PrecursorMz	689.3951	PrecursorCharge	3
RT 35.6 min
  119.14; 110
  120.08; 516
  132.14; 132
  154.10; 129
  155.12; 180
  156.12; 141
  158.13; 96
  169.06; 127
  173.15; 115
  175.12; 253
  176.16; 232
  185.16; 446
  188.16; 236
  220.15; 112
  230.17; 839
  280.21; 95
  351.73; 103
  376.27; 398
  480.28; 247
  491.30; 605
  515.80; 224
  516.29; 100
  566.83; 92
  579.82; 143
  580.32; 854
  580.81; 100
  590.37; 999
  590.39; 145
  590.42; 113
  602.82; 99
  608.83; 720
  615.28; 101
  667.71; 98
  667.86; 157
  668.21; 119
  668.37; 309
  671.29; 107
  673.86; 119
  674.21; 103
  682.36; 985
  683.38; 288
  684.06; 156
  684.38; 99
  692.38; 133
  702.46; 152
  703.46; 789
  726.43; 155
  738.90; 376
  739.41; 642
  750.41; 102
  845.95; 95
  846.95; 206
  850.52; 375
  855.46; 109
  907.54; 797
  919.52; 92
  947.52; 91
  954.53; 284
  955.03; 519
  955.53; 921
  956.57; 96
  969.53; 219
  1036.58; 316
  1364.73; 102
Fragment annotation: 376.27 y1 +K[TMT6plex], 491.30 y2 +D, 590.37 y3 +V, 703.46 y4 +L, 850.52 y5 +F, 907.54 y6 +G, 1036.58 y7 +E, 1364.73 y10 +EQA, 702.46 b2 +[TMT6plex]-K[TMT6plex]D, 351.73 b2 2+, 480.28 b4 2+ +EQ, 515.80 b5 2+ +A, 580.32 b6 2+ +E, 608.83 b7 2+ +G, 682.36 b8 2+ +F, 738.90 b9 2+ +L, 845.95 b11 2+ +VD, 673.86 b8-NH3 2+, 683.38 parent-H2O 3+, 120.08 immonium F, 230.17 cleaved tag, 739.41 b9 2+ isotope
Suggested sequence: [TMT6plex]-K[TMT6plex]DEQAEGFLVDK[TMT6plex]
Confidence: confident
Modified residues: a TMT 6/10/11-plex tag on the N-terminus, a TMT 6/10/11-plex tag on K1 and a TMT 6/10/11-plex tag on K12
Formula: C84[13C]12H155N18[15N]3O28
Calculated mass: 2065.1664 Da
Intensity explained: 59%
Bonds covered: 9 of 11
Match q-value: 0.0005
Neutral mass: 2065.163 Da

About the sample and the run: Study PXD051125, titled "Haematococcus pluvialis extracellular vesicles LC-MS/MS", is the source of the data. The protein sample was treated with trypsin for digestion.